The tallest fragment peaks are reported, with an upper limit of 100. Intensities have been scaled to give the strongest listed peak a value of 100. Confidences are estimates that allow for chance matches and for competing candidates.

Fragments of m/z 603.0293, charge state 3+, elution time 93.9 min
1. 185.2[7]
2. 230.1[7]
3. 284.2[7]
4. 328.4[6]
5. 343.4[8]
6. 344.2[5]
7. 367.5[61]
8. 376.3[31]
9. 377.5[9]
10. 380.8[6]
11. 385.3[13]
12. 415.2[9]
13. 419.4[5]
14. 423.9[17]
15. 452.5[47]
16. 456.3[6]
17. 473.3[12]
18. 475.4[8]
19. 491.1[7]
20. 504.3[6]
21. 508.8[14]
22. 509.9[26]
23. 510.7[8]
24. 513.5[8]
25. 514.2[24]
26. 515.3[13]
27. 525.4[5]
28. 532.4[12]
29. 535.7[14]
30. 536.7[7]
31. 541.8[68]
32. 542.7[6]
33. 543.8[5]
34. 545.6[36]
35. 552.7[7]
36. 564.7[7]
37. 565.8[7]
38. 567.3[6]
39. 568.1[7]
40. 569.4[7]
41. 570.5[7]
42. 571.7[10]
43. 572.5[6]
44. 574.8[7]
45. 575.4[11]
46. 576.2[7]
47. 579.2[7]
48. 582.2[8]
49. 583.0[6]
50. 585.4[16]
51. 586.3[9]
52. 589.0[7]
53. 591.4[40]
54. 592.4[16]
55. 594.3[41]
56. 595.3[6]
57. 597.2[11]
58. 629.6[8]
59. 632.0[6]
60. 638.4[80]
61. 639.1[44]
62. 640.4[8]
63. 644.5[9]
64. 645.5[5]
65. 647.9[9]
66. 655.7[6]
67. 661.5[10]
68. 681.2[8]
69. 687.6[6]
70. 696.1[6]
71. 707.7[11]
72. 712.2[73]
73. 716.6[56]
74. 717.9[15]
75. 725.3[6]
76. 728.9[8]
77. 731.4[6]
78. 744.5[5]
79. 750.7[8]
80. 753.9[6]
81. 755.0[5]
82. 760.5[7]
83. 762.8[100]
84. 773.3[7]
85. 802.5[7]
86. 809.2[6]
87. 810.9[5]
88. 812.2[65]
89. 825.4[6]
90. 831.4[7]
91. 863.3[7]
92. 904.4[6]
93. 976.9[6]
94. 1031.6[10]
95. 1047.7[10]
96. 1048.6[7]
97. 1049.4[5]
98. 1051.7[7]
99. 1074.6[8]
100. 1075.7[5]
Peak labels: 376.3 = y1 +K[TMT6plex]; 367.5 = y2 2+ +K[TMT6plex]; 423.9 = y3 2+ +L; 509.9 = y5 2+ +DG; 545.6 = y6 2+ +A; 638.4 = y8 2+ +AD; 712.2 = y9 2+ +F; 762.8 = y10 2+ +T; 508.8 = y10 3+; 812.2 = y11 2+ +V; 541.8 = y11 3+; 185.2 = b2 +AI; 284.2 = b3 +V; 385.3 = b4 +T; 532.4 = b5 +F; 904.4 = b9; 1074.6 = b11 +GL; 716.6 = b12 2+ +K[TMT6plex]; 629.6 = y8-H2O 2+; 514.2 = b5-H2O; 585.4 = b6-H2O; 707.7 = b12-H2O 2+; 452.5 = y4 2+ or b9 2+; 597.2 = precursor-H2O 3+; 377.5 = y1 M+1; 1075.7 = b11 M+1
Potential peptides:
1. AIVTFADADGLK[TMT6plex]K[TMT6plex] (99%)
Elemental formula: C77[13C]8H141N17[15N]2O23
Theoretical neutral mass: 1806.0657 Da
Error: +0.2 ppm
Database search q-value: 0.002
Measured neutral mass: 1806.066 Da

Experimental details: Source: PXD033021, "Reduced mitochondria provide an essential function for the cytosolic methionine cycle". This one is from Paratrimastix pyriformis. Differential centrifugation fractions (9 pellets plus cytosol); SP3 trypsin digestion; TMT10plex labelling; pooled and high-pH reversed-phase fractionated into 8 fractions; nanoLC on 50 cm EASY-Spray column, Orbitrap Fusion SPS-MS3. Recorded for this sample: material: cells; tmt channels: differential centrifugation subcellular fractions (LOPIT). The digest was prepared with trypsin. The instrument in this experiment was Orbitrap Fusion; ions were fragmented by CID. Expect fragment mass errors of up to 0.5 m/z.